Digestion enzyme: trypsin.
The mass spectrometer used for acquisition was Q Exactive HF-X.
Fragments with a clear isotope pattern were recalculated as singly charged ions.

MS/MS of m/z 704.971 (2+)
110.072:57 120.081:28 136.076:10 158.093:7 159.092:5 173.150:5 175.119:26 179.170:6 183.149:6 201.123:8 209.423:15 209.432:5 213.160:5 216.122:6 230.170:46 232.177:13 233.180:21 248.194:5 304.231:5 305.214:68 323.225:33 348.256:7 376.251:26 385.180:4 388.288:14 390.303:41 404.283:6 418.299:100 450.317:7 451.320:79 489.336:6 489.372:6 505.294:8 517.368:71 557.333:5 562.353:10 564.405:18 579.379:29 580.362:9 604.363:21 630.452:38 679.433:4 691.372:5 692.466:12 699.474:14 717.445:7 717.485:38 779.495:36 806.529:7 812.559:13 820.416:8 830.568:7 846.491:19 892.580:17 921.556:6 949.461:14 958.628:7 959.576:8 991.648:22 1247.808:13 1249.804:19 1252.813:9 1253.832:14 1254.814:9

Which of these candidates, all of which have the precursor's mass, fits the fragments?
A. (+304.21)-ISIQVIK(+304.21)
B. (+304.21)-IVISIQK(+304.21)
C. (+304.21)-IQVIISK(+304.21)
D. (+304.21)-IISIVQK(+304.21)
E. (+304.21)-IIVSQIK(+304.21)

B; (+304.21)-IVISIQK(+304.21). Ion matches (b and y): 5 for A, 12 for B, 4 for C, 6 for D and 9 for E.

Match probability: 99%
Peak labels: 451.320: y1, 579.379: y2, 692.466: y3, 779.495: y4, 892.580: y5, 991.648: y6, 418.299: b1, 517.368: b2, 630.452: b3, 717.485: b4, 830.568: b5, 958.628: b6, 562.353: y2-NH3, 699.474: b4-H2O, 812.559: b5-H2O, 390.303: a1, 489.372: a2, 201.123: int. IS, 213.160: int. VI, 305.214: tag ion